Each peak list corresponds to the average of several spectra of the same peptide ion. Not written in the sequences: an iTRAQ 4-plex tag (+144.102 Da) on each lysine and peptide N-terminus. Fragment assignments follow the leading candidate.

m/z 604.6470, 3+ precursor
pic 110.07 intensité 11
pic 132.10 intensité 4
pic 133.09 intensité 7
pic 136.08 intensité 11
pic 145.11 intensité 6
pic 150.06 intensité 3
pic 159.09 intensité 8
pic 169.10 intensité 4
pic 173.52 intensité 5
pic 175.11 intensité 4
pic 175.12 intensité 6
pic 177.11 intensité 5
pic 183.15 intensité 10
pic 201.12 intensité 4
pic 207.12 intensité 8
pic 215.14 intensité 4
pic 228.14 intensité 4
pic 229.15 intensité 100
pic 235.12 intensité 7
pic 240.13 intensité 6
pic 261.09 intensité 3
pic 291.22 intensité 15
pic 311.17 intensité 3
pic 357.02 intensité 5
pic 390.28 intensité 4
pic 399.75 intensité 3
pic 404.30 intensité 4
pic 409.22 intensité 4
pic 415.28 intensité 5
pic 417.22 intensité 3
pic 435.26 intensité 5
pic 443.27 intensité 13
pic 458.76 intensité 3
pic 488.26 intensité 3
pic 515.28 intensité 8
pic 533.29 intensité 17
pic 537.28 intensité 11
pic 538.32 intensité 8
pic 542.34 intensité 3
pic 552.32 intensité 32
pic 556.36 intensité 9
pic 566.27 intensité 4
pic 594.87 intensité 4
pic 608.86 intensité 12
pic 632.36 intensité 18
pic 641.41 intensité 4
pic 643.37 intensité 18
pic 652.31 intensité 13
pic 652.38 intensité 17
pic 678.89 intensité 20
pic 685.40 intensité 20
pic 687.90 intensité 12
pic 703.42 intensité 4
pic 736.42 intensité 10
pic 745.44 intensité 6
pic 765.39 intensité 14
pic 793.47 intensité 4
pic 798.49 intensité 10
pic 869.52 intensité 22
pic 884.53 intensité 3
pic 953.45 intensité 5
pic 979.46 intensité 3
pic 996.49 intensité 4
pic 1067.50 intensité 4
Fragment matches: 175.12 is y1+ +R, 409.22 is y3+ +SF, 537.28 is y4+ +Q, 652.31 is y5+ +D, 765.39 is y6+ +L, 953.45 is y8+ +GM, 1067.50 is y9+ +N, 533.29 is b4+, 632.36 is b5+ +V, 745.44 is b6+ +L, 515.28 is b4-H2O+, 145.11 is whole tag
Call: MVSAVLNGMLDQSFR
Estimated confidence: very strong
PTMs: only the fixed ones
Calculated mass: 1810.9192 Da
Explained intensity: 18%
Order not shown by the fragments: M1-A4, G8-M9, S13-F14

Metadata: Taxon: Plasmodium falciparum. Spectra were acquired by HCD fragmentation.